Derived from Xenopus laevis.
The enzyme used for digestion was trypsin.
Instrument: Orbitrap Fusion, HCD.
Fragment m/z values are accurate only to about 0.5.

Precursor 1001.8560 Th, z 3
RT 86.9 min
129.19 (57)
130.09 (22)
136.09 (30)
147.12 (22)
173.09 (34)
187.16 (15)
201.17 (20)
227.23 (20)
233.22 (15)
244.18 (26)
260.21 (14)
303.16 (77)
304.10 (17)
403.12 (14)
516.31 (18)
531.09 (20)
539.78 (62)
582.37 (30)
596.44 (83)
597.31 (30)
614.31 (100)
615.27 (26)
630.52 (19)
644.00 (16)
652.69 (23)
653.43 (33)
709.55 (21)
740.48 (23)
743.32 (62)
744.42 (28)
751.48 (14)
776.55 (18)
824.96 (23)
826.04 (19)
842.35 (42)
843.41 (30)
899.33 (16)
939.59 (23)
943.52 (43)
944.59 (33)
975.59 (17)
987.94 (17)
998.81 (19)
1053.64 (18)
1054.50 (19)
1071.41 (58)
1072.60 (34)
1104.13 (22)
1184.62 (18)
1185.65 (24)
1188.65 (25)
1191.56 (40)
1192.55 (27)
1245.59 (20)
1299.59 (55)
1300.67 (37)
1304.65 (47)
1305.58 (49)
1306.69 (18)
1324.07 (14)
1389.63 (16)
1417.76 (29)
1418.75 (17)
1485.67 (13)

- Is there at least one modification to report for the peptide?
  No.

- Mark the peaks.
  y2 +QR: 303.16
y5 +PVD: 614.31
y6 +E: 743.32
y7 +V: 842.35
y8 +T: 943.52
y9 +Q: 1071.41
y10 +I: 1184.62
y11 +D: 1299.59
y13 +SV: 1485.67
b9++: 539.78
b10 +L: 1191.56
b10++: 596.44
b11 +I: 1304.65
b12 +I: 1417.76
b12++: 709.55
y9-NH3: 1054.50
a2: 147.12
y5 iso1: 615.27
y6 iso1: 744.42
y8 iso1: 944.59
y9 iso1: 1072.60
b10 iso1: 1192.55
y11 iso1: 1300.67
b12 iso1: 1418.75

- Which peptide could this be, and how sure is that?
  {"SSFRFPQNNLIITSVDIQTVEPVDQR": "very high"}

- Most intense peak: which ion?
  m/z 614.31 = y5; the last 5 residues (PVDQR), charge 1+.

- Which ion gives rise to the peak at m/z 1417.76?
  m/z: 1417.76 | Ion: b12 | Description: the first 12 residues (SSFRFPQNNLII), charge 1+